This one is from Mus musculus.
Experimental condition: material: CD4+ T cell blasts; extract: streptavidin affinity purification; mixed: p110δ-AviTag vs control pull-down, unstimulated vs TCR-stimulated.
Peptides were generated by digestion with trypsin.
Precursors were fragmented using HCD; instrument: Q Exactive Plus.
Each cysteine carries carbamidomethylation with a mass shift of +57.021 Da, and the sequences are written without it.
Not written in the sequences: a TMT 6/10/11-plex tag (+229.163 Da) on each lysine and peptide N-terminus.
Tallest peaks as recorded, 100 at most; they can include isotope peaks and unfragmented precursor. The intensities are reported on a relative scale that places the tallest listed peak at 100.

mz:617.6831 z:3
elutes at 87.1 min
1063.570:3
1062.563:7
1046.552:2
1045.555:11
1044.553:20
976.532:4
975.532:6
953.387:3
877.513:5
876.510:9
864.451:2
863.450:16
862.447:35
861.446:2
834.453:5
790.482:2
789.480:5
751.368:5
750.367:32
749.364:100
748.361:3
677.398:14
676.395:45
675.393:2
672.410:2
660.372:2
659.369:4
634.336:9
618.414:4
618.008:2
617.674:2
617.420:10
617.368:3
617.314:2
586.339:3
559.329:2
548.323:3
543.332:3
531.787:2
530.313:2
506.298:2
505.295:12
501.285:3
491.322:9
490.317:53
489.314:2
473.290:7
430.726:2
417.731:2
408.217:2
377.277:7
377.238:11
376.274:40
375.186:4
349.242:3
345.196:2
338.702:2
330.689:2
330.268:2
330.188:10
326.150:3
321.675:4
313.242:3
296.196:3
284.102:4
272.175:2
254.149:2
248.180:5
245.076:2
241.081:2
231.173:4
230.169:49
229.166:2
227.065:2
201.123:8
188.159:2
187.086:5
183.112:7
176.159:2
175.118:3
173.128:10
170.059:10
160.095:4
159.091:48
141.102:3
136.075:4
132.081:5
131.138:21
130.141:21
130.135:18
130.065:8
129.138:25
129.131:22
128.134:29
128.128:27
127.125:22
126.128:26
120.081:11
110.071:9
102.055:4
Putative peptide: FQEDIISIWNK
Estimated probability: 99%
PTMs: only the fixed ones
Monoisotopic mass: 1850.0344 Da
Cleavages seen: 10 of 10
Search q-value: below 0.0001
Protein match: Eukaryotic translation initiation factor 4E type 2 (Eif4e2, Q8BMB3)
Protein's organism: Mus musculus
Observed mass: 1850.027 Da
Stretches of unproven order: none
Peak identities: 102.06 = E immonium, 120.08 = F immonium, 126.13 = tag reporter, 127.13 = tag reporter, 128.13 = tag reporter, 128.13 = tag reporter, 129.13 = tag reporter, 129.14 = tag reporter, 130.14 = tag reporter, 130.14 = tag reporter, 131.14 = tag reporter, 159.09 = W immonium, 160.10 = W immonium M+1, 173.13 = internal IS-CO, 183.11 = internal IS-H2O, 201.12 = internal IS, 227.07 = internal ED-H2O, 230.17 = cleaved tag, 231.17 = cleaved tag M+1, 245.08 = internal ED, 330.19 = y3-NH3++, 330.69 = y3-NH3++ M+1, 338.70 = y3++, 349.24 = a1+, 376.27 = y1+, 377.24 = b1+, 377.28 = y1+ M+1, 473.29 = y2-NH3+, 490.32 = y2+, 491.32 = y2+ M+1, 505.30 = b2+, 506.30 = b2+ M+1, 543.33 = y7-NH3++, 634.34 = b3+, 659.37 = y3-NH3+, 660.37 = y3-NH3+ M+1, 676.40 = y3+, 677.40 = y3+ M+1, 749.36 = b4+, 750.37 = b4+ M+1, 751.37 = b4+ M+2, 789.48 = y4+, 790.48 = y4+ M+1, 834.45 = a5+, 862.45 = b5+, 863.45 = b5+ M+1, 864.45 = b5+ M+2, 876.51 = y5+, 877.51 = y5+ M+1, 975.53 = b6+, 976.53 = b6+ M+1, 1044.55 = b7-H2O+, 1045.56 = b7-H2O+ M+1, 1046.55 = b7-H2O+ M+2, 1062.56 = b7+, 1063.57 = b7+ M+1